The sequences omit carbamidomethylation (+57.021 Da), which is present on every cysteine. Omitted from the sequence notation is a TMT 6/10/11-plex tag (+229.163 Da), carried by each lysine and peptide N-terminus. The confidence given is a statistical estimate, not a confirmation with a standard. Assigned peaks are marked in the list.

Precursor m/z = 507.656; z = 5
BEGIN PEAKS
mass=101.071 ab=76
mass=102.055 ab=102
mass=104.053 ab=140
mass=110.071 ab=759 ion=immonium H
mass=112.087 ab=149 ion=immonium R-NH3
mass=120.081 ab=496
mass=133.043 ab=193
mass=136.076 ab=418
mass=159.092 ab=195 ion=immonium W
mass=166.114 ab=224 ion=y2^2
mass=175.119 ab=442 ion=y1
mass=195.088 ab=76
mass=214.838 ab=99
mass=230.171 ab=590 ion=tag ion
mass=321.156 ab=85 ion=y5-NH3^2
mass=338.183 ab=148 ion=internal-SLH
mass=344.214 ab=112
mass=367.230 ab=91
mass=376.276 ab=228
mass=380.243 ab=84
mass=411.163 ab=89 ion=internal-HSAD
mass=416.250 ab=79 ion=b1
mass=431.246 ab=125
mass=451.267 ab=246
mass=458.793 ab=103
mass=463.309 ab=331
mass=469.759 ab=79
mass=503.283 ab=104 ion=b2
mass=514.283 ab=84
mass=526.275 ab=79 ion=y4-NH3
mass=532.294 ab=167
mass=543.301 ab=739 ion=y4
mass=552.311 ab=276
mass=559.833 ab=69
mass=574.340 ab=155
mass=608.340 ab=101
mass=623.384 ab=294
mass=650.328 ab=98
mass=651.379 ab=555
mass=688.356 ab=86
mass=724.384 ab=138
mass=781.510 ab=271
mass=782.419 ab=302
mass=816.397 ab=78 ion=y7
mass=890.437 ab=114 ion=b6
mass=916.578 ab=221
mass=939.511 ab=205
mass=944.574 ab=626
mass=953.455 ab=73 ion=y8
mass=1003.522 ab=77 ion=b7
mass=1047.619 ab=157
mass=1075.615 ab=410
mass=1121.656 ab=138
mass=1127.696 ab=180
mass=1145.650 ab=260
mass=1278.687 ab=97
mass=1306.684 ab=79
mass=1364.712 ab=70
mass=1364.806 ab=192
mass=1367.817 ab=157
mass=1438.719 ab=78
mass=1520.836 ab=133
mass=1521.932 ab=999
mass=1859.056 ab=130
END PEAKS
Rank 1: WSWGGSLHGSPSIHSADPDRR (probable, 90%)
Mods: only the fixed ones | Backbone bonds with an ion: 9 of 20 | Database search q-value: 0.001 | Source protein: Ensconsin (MAP7, Q14244) | Species: Homo sapiens | Observed mass: 2533.244 Da | Residues whose order the peaks leave open: W3-S6, H8-I13, S15-D17, P18-D19

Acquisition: Source organism: Homo sapiens. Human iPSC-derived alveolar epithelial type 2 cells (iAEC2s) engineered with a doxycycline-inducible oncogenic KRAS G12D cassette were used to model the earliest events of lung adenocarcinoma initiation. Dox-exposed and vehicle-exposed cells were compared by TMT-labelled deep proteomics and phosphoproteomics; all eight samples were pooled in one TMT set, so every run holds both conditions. Conditions of this sample: strain: iPSC line with NKX2-1 GFP and SFTPC tdTomato reporters; material: iPSC-derived alveolar epithelial type 2 cells; genotype: doxycycline-inducible KRAS G12D in AAVS1; extract: whole proteome; tmt mix: doxycycline vs vehicle. Enzymatic digestion was performed using trypsin. The mass spectrometer used for acquisition was Q Exactive HF-X. These are deconvoluted peaks, so an ion of higher charge, the precursor included, can appear at its 1+ m/z.